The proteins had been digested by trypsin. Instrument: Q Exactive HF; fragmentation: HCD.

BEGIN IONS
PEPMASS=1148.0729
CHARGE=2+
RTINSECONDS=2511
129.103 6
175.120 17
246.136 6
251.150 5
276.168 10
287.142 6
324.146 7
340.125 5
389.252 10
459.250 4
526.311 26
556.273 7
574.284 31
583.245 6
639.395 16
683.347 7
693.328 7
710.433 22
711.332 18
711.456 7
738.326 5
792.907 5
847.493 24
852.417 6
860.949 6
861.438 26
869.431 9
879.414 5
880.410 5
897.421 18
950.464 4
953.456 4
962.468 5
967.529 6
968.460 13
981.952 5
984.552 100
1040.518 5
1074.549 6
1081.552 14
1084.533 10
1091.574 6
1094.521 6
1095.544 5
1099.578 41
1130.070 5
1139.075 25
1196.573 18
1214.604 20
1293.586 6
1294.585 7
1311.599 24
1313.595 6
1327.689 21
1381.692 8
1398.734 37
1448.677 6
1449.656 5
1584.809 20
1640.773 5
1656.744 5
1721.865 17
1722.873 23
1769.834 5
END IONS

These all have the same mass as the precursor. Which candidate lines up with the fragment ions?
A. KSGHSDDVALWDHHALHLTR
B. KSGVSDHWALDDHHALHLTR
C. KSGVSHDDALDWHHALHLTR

Option B, KSGVSDHWALDDHHALHLTR. How many b and y ions does each candidate match? 17 for A, 26 for B and 20 for C.

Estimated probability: 99%
Peaks accounted for:
175.120: y1
251.150: int(LH)
276.168: y2
324.146: int(HW)
340.125: int(SDH)
389.252: y3
459.250: int(HHAL)
526.311: y4
556.273: b6-H2O
574.284: b6
639.395: y5
693.328: b7-H2O
710.433: y6
792.907: y13(2+)
847.493: y7
861.438: y14(2+)
869.431: a8
879.414: b8-H2O
880.410: b8-H2O M+1
897.421: b8
953.456: y16-H2O(2+)
962.468: y16(2+)
967.529: y8-NH3
968.460: b9
984.552: y8
1040.518: y18(2+)
1081.552: b10
1099.578: y9
1139.075: prec-H2O(2+)
1196.573: b11
1214.604: y10
1293.586: b12-H2O
1294.585: b12-H2O M+1
1311.599: b12
1327.689: y11
1381.692: y12-NH3
1398.734: y12
1584.809: y13
1656.744: b15
1721.865: y14
1722.873: y14 M+1
1769.834: b16